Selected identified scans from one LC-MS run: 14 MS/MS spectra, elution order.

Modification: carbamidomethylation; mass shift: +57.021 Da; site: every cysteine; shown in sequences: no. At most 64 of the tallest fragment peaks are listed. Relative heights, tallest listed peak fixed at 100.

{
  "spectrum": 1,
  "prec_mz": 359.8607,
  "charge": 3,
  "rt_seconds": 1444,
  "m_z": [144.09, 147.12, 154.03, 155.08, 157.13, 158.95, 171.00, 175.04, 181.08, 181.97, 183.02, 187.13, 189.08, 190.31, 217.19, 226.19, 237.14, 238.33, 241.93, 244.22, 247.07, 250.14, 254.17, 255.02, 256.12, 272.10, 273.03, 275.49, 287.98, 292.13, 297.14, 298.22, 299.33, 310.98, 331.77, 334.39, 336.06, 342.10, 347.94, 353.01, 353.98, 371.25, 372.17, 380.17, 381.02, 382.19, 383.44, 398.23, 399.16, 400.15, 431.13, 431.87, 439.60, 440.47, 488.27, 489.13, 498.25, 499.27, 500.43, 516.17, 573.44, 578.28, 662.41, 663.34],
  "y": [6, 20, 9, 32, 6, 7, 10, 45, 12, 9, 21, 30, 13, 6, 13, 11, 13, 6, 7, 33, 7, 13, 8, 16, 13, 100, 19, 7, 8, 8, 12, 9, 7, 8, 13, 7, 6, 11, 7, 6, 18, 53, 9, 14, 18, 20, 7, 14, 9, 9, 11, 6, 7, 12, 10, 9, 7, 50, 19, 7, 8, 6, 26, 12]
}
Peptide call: QADTYKVPR, high
Peak assignments: 272.10 y2; 371.25 y3; 499.27 y4; 175.04 y1; 662.41 y5; 183.02 b2-NH3; 382.19 y6(2+); 500.43 y4+i; 331.77 y5(2+); 250.14 y4(2+); 663.34 y5+i; 372.17 y3+i; 254.17 y2-H2O; 439.60 y7(2+); 157.13 y1-H2O

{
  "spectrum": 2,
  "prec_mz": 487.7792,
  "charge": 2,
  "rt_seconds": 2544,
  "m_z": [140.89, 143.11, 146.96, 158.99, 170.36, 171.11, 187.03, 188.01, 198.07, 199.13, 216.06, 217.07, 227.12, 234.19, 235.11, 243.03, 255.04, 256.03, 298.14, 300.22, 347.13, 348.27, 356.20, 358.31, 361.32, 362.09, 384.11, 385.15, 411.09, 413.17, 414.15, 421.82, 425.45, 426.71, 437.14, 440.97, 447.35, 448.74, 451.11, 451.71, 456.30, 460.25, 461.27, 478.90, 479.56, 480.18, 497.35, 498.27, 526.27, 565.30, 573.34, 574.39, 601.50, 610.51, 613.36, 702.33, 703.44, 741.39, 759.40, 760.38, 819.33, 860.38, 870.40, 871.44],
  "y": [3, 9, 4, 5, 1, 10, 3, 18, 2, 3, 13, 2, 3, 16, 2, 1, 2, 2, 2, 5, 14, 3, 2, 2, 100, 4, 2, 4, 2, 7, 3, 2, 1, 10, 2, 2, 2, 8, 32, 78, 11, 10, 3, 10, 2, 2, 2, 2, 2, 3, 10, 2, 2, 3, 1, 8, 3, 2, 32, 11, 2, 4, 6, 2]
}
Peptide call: NTGEIILSK, high
Peak assignments: 759.40 y7; 188.01 a2; 234.19 y2; 347.13 y3; 216.06 b2; 760.38 y7+i; 478.90 precursor-H2O(2+); 460.25 y4; 573.34 y5; 702.33 y6; 146.96 y1; 385.15 b4-NH3; 860.38 y8; 199.13 b2-NH3; 461.27 y4+i; 703.44 y6+i; 574.39 y5+i; 198.07 b2-H2O; 498.27 b5-NH3

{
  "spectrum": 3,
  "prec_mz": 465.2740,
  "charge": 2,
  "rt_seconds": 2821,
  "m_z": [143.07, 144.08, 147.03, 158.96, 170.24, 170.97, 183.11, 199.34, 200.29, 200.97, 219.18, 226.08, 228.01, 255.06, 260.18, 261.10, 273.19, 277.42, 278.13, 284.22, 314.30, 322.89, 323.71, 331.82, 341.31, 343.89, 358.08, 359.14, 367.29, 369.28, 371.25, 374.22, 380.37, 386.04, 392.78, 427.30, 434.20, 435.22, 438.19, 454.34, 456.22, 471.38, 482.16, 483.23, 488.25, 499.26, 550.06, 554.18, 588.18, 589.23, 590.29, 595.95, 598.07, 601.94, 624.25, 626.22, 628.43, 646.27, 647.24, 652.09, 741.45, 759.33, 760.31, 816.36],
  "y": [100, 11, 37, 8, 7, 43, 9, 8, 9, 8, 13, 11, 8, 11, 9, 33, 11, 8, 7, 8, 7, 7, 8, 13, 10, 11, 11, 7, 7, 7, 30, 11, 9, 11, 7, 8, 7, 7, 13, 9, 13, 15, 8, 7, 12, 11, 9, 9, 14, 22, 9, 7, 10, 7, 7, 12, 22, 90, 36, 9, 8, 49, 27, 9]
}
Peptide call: GLLGTNINK, high
Peak assignments: 143.07 a2; 646.27 y6; 759.33 y7; 170.97 b2; 147.03 y1; 647.24 y6+i; 261.10 y2; 371.25 y7-H2O(2+); 760.31 y7+i; 589.23 y5; 456.22 precursor-H2O(2+); 488.25 y4; 374.22 y3; 380.37 y7(2+); 590.29 y5+i; 284.22 b3; 323.71 y6(2+)

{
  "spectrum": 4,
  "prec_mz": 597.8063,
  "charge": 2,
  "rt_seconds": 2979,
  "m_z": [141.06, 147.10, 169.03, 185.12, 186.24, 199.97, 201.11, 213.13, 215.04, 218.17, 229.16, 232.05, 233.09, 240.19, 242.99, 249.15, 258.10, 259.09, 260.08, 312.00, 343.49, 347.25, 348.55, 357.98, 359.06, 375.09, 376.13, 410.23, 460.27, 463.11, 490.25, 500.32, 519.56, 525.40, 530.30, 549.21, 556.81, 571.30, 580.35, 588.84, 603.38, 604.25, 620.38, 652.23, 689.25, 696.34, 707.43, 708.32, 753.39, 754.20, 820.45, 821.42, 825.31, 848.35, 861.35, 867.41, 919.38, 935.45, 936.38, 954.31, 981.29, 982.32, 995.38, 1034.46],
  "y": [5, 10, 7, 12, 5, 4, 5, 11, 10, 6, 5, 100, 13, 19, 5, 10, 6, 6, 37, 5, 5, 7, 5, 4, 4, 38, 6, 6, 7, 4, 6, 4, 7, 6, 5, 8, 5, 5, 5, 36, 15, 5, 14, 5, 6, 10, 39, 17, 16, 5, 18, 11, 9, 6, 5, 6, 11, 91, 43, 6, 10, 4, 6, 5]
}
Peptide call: CVDISTTASLK, high
Peak assignments: 232.05 a2; 935.45 y9; 936.38 y9+i; 707.43 y7; 375.09 b3; 260.08 b2 or y2; 588.84 precursor-H2O(2+); 820.45 y8; 708.32 y7+i; 603.38 y6-NH3; 620.38 y6; 821.42 y8+i; 147.10 y1; 347.25 y3; 460.27 a4; 376.13 b3+i; 848.35 b8; 1034.46 y10; 604.25 y6-NH3+i

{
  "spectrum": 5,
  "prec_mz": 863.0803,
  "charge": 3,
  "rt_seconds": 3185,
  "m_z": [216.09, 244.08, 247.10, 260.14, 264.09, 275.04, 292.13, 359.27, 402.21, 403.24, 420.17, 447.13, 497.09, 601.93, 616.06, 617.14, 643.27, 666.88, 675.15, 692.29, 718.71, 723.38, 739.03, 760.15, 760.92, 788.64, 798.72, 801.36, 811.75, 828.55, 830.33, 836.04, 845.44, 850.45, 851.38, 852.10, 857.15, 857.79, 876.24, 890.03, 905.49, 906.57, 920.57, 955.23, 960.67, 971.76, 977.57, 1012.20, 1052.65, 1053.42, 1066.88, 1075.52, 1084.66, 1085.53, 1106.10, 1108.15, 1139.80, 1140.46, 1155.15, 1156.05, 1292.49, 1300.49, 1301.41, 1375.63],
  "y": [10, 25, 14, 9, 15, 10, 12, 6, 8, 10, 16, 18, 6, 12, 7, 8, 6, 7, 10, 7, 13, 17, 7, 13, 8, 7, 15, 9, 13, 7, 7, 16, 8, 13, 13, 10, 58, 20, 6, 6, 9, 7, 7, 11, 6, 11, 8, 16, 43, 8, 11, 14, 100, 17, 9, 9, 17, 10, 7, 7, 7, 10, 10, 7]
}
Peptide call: QYQPEVEHHFSEQM[+15.9949]ANSVAVLK, high
Peak assignments: 1084.66 y19(2+); 857.15 precursor-H2O(3+); 723.38 y19(3+); 420.17 b3; 264.09 a2; 1075.52 y19-H2O(2+); 292.13 b2; 971.76 y17(2+); 403.24 b3-NH3; 275.04 b2-NH3; 801.36 y8; 260.14 y2; 1106.10 b19-H2O(2+); 402.21 b3-H2O; 977.57 b16-H2O(2+); 1292.49 y12; 920.57 b15-H2O(2+); 359.27 y3

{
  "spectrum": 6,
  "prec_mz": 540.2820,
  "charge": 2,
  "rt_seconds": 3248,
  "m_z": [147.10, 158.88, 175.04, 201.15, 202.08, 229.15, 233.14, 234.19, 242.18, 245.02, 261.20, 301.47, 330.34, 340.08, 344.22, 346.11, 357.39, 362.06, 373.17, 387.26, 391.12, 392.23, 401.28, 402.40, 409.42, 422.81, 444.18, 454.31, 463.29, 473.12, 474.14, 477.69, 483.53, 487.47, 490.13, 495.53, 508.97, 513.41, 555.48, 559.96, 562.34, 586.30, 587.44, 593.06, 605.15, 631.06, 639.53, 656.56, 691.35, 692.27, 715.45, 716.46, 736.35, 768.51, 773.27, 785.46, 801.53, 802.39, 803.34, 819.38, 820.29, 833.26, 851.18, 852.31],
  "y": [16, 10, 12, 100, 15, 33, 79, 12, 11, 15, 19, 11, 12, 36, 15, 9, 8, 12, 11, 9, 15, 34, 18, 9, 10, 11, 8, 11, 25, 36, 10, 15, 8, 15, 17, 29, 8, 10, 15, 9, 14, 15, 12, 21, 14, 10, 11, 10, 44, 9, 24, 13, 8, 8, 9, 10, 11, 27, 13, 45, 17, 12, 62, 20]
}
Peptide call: FLQEVANMK, high
Peak assignments: 233.14 a2; 819.38 y7; 691.35 y6; 392.23 y3; 802.39 b7; 463.29 y4; 261.20 b2; 820.29 y7+i; 147.10 y1; 562.34 y5; 803.34 b7+i; 692.27 y6+i

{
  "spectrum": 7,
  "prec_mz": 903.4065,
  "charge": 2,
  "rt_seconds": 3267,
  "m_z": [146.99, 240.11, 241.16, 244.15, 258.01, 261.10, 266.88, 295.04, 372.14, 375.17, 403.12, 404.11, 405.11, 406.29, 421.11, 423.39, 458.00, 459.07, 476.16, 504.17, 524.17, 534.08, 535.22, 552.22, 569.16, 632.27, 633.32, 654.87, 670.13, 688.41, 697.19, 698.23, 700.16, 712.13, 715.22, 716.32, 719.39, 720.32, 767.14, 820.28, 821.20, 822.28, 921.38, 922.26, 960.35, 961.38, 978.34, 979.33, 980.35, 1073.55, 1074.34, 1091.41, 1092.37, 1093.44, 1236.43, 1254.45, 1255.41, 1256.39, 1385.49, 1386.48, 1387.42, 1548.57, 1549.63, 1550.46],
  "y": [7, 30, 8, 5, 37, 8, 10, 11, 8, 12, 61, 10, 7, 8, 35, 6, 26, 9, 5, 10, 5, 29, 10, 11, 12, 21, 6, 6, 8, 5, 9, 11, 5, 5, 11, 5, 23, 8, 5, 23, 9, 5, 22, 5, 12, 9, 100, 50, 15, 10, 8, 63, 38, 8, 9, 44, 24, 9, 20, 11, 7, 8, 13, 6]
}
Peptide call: EQYMYLGTTSGANENK, high
Peak assignments: 978.34 y10; 1091.41 y11; 403.12 b3-H2O; 979.33 y10+i; 1254.45 y12; 1092.37 y11+i; 258.01 b2; 421.11 b3; 240.11 b2-H2O; 534.08 b4-H2O; 1255.41 y12+i; 820.28 y8; 719.39 y7; 921.38 y9; 632.27 y6; 1385.49 y13; 960.35 y10-H2O; 1386.48 y13+i; 552.22 b4; 698.23 b5-NH3; 715.22 b5; 504.17 y4; 535.22 b4-H2O+i; 697.19 b5-H2O; 1236.43 y12-H2O; 821.20 y8+i; 261.10 y2; 372.14 y3-H2O; 1548.57 y14; 720.32 y7+i; 146.99 y1; 633.32 y6+i; 244.15 y2-NH3; 922.26 y9+i; 524.17 a4; 716.32 b5+i

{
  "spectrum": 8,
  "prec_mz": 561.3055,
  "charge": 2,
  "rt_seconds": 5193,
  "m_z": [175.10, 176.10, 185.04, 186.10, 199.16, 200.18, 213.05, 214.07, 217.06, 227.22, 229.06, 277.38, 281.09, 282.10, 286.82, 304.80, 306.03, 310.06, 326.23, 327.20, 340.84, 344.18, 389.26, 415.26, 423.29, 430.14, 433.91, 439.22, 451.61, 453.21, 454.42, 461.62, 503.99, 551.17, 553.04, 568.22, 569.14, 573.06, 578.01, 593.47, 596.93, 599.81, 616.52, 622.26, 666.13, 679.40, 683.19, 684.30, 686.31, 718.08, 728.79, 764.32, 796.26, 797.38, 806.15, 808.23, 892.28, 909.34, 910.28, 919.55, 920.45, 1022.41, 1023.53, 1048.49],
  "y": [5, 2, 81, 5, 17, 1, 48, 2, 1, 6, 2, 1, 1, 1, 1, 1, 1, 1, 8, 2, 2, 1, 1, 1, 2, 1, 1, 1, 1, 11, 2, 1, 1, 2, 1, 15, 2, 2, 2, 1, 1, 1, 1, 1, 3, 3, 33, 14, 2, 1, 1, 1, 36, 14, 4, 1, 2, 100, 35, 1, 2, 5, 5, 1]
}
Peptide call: VILIDDFMR, high
Peak assignments: 909.34 y7; 185.04 a2; 213.05 b2; 796.26 y6; 910.28 y7+i; 683.19 y5; 568.22 y4; 797.38 y6+i; 684.30 y5+i; 453.21 y3; 326.23 b3; 1022.41 y8; 175.10 y1; 666.13 y5-NH3; 569.14 y4+i

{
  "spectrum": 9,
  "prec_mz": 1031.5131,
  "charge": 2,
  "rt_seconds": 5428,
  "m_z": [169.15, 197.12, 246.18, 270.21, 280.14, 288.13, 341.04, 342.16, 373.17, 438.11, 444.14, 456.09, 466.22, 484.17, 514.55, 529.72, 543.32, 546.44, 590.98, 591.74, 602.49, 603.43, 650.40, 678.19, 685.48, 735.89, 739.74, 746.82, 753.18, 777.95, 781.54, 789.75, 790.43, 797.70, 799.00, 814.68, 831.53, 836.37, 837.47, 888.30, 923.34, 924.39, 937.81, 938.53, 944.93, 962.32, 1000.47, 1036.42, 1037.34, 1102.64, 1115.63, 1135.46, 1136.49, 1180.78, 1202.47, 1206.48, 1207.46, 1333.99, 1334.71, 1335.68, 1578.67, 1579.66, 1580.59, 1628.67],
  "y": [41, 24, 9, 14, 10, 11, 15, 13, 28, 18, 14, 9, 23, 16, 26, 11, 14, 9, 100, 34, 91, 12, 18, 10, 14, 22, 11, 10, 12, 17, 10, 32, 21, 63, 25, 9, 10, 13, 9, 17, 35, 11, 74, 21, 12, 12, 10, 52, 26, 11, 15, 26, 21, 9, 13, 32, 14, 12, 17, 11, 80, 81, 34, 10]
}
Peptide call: EGTPVPFQAVLSADSADMVK, high
Peak assignments: 1579.66 y15+i; 1578.67 y15; 1036.42 y10; 923.34 y9; 789.75 y15(2+); 1206.48 y12; 1135.46 y11; 1037.34 y10+i; 466.22 b5-H2O; 938.53 y18(2+); 1136.49 y11+i; 1334.71 y13; 484.17 b5; 1207.46 y12+i; 836.37 y8; 288.13 b3; 1335.68 y13+i; 924.39 y9+i; 456.09 a5; 246.18 y2

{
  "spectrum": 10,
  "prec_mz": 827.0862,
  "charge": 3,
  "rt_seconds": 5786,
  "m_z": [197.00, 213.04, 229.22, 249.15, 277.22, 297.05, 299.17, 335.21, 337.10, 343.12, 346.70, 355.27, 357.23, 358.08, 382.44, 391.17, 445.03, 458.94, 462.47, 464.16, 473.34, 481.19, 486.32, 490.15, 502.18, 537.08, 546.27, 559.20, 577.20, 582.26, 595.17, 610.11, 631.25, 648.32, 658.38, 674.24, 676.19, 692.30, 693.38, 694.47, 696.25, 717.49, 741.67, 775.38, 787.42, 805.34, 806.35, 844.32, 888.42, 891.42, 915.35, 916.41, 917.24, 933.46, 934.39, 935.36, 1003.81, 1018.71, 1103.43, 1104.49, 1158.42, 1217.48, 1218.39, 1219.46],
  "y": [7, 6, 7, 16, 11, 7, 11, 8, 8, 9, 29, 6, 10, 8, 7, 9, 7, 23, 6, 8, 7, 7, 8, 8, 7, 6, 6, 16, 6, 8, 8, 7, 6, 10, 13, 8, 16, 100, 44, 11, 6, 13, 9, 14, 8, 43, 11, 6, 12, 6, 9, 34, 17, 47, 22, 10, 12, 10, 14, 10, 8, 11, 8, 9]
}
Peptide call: FEGGVSVVLDASTNGIQLPMETSK, high
Peak assignments: 692.30 y6; 933.46 y8; 693.38 y6+i; 805.34 y7; 916.41 y8-NH3; 346.70 y6(2+); 934.39 y8+i; 917.24 y8-NH3+i; 676.19 b7; 559.20 b6-H2O; 249.15 a2; 1103.43 y10; 775.38 b8; 717.49 b15(2+); 658.38 b7-H2O; 888.42 b9; 277.22 b2; 806.35 y7+i; 1217.48 y11; 648.32 a7; 1104.49 y10+i; 391.17 b4; 915.35 y8-H2O; 490.15 b5; 595.17 y5; 674.24 y6-H2O; 335.21 y3; 464.16 y4; 1218.39 y11+i

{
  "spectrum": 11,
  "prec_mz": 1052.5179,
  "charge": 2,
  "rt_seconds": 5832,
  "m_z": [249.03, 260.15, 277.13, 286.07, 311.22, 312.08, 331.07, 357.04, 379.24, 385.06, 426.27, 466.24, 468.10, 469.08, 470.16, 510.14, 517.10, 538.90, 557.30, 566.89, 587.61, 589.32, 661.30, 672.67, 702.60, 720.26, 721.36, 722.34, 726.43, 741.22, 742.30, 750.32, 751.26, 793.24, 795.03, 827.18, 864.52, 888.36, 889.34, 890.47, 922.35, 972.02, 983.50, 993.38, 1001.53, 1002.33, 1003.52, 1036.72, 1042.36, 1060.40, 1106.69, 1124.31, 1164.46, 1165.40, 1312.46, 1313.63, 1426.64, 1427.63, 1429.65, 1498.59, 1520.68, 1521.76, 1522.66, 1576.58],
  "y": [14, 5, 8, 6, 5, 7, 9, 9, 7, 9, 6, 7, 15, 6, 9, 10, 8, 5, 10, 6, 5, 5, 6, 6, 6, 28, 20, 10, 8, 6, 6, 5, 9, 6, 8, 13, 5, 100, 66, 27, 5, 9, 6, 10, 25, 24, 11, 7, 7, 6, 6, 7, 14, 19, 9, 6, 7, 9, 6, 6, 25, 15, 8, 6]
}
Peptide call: YLTNDADFYIPAPISFEK, high
Peak assignments: 888.36 y8; 889.34 y8+i; 720.26 y6; 1001.53 y9; 249.03 a2; 1164.46 y10; 510.14 y4; 277.13 b2; 1426.64 y12; 793.24 b7; 983.50 y9-H2O; 1576.58 b14-H2O; 661.30 b6-NH3; 922.35 b8-H2O

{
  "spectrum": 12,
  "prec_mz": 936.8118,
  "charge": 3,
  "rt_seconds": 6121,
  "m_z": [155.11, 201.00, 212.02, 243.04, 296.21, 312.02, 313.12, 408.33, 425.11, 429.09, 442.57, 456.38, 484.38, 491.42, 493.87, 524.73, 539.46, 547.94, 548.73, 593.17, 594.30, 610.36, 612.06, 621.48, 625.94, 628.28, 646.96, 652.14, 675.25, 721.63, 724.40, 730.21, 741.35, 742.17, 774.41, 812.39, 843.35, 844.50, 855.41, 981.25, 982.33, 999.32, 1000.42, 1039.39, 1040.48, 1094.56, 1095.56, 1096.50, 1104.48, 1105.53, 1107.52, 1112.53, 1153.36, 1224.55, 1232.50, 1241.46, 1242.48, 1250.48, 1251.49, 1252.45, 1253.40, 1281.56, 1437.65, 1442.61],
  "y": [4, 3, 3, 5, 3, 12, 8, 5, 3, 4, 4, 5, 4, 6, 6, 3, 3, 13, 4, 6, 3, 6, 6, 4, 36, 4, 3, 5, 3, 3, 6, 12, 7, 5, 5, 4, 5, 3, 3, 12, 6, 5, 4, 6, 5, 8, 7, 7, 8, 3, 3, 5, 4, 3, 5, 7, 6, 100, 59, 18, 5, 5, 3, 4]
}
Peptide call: QAIESVINGSIEMSVPGGPVLSGFYEK, high
Peak assignments: 1250.48 y12; 1251.49 y12+i; 625.94 y12(2+); 981.25 b10-H2O; 730.21 y6; 1094.56 b11-H2O; 1096.50 y10; 1241.46 b12; 741.35 b7; 1039.39 y9; 1242.48 b12+i; 1232.50 y12-H2O; 999.32 b10; 843.35 y7; 1112.53 b11; 628.28 b6; 1000.42 b10+i; 1442.61 b14-NH3; 425.11 b4-NH3; 675.25 y13(2+); 855.41 b8; 1224.55 b12-NH3; 844.50 y7+i

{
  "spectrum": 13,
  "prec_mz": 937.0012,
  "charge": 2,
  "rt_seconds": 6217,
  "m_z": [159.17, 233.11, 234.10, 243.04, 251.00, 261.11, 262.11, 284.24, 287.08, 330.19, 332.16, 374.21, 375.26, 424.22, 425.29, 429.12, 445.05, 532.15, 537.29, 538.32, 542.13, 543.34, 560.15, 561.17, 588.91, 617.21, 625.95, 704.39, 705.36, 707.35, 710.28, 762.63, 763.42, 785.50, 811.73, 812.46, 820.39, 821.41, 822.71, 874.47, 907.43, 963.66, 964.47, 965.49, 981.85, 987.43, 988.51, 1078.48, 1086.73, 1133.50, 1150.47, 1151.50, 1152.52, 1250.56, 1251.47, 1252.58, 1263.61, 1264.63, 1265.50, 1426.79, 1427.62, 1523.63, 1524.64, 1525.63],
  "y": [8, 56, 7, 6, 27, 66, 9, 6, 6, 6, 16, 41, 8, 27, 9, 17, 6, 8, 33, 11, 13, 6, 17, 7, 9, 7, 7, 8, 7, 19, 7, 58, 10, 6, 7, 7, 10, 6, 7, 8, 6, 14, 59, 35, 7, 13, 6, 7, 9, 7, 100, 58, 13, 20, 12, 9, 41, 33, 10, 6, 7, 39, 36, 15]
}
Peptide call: YSVPYLWGSLGILYNK, high
Peak assignments: 1150.47 y10; 261.11 y2; 964.47 y9; 762.63 y13(2+); 1151.50 y10+i; 233.11 b2-H2O; 1263.61 y11; 1523.63 y13; 1524.64 y13+i; 965.49 y9+i; 1264.63 y11+i; 537.29 y4; 424.22 y3; 251.00 b2; 707.35 y6; 429.12 b4-H2O; 332.16 b3-H2O; 538.32 y4+i; 820.39 y7; 425.29 y3+i; 159.17 imm(W); 1133.50 y10-NH3; 243.04 y2-H2O; 907.43 y8; 821.41 y7+i; 1426.79 y12

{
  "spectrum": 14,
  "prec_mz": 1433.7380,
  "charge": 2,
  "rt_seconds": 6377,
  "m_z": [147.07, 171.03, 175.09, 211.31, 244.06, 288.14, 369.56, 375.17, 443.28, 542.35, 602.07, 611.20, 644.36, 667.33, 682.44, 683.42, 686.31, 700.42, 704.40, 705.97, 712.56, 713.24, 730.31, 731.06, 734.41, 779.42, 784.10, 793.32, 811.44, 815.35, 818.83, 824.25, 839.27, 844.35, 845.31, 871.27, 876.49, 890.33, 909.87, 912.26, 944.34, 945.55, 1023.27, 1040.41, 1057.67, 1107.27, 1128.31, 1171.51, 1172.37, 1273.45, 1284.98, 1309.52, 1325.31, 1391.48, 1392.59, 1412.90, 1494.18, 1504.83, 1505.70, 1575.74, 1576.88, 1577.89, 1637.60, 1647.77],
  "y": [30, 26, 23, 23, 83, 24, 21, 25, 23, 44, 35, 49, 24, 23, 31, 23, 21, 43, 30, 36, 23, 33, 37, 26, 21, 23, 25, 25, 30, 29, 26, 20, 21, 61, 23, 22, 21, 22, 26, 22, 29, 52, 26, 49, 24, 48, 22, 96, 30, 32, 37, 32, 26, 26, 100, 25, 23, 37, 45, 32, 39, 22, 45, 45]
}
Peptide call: TLTNGNVEDLYAALGYGGITINQIMPK, fairly high
Peak assignments: 1171.51 y11; 244.06 y2; 1040.41 b10-NH3; 700.42 b7; 1576.88 y15+i; 1504.83 y14; 730.31 y6; 1575.74 y15; 1273.45 b12-H2O; 147.07 y1; 1172.37 y11+i; 944.34 b9; 375.17 y3; 1057.67 y9; 288.14 a3; 779.42 y15-H2O(2+)

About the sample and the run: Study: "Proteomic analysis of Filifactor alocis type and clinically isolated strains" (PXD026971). Species: Filifactor alocis. Sample conditions: material: cells; medium: fastidious anaerobe agar; time: 3 days; extract: tryptic digest (PreOmics iST). The proteins were cleaved with trypsin. Fragmentation: HCD; instrument: Orbitrap Fusion. Low-resolution MS/MS; allow 0.5 m/z on fragment masses.